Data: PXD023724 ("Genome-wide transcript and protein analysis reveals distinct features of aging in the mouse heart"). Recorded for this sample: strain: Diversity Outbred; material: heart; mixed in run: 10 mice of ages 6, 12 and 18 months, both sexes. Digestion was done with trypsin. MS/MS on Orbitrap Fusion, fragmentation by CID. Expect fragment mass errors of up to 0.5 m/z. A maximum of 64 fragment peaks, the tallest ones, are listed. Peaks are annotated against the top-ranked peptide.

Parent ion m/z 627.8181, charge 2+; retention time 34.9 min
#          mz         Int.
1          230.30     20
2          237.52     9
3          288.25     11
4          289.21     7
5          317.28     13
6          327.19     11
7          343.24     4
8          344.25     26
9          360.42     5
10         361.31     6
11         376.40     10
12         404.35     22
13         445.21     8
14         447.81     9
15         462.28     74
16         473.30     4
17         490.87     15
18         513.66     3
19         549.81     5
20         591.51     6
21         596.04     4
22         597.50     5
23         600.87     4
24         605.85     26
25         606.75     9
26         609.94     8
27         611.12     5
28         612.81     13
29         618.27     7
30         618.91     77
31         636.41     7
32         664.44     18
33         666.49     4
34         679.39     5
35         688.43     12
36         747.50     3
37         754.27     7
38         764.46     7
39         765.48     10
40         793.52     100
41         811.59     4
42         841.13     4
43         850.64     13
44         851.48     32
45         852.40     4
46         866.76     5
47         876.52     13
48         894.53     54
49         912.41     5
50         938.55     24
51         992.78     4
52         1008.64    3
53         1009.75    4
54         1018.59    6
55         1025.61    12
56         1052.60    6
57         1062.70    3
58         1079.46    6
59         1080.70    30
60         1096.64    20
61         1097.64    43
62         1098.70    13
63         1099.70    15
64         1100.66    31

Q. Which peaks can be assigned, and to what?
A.
m/z 361.31: y2
m/z 462.28: y3
m/z 591.51: y4
m/z 851.48: y6
m/z 938.55: y7
m/z 317.28: b1
m/z 404.35: b2
m/z 664.44: b4
m/z 793.52: b5
m/z 894.53: b6
m/z 1080.70: b7
m/z 343.24: y2-H2O
m/z 344.25: y2-NH3
m/z 445.21: y3-NH3
m/z 876.52: b6-H2O
m/z 1062.70: b7-H2O
m/z 376.40: a2
m/z 473.30: a3
m/z 636.41: a4
m/z 765.48: a5
m/z 1052.60: a7
m/z 618.91: p-H2O²⁺
m/z 852.40: y6 isotope

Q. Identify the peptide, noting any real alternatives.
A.
1) (tmt)-SSPYETWR, probability 99%

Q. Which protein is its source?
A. Isoform 3 of Titin (Ttn, A2ASS6-3), residues 5060 to 5067 (shared; other genes: 1).

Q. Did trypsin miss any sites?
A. Zero.